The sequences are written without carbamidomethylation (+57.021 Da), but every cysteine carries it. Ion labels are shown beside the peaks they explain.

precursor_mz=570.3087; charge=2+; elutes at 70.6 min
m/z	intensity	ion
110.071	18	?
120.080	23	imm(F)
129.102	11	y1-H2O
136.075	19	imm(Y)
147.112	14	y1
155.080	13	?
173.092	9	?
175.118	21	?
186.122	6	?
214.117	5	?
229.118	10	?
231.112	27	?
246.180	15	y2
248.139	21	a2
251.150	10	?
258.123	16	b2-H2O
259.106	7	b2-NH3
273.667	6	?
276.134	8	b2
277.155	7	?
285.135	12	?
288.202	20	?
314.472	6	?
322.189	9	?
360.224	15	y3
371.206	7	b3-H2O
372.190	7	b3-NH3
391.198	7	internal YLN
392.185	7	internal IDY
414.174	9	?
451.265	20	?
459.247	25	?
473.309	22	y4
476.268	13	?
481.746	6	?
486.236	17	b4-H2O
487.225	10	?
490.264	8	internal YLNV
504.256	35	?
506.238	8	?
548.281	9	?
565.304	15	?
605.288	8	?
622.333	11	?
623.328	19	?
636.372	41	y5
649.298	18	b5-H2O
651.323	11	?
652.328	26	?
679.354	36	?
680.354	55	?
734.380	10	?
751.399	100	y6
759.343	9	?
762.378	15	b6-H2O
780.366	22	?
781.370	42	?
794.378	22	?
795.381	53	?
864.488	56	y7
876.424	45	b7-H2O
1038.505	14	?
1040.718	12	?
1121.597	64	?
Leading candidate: QFIDYLNVK
Est. probability: 0.99
Theoretical neutral mass: 1138.6023 Da
From protein: Acid sugar phosphatase (nagD, Q99VE8)
Organism: Staphylococcus aureus
Precursor neutral mass: 1138.603 Da
Likely interfering peptide: EAAIHFELDGGNYLR, 3+, precursor 568.95. Ions: 175.118 [y1], 288.202 [y2], 451.265 [y3], 622.333 [y5], 679.354 [y6], 794.378 [y7]

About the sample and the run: The sample was taken from Staphylococcus aureus. 100 µg protein reduced (DTT), alkylated (iodoacetamide), trypsin digested, C18 cleaned; 500 ng on 50 cm PepMap C18 nanoLC, 155 min gradient; Orbitrap Fusion Lumos DDA, HCD, MS1 120k, MS2 30k. Enzyme used for proteolysis: trypsin. Note that the instrument was Orbitrap Fusion Lumos.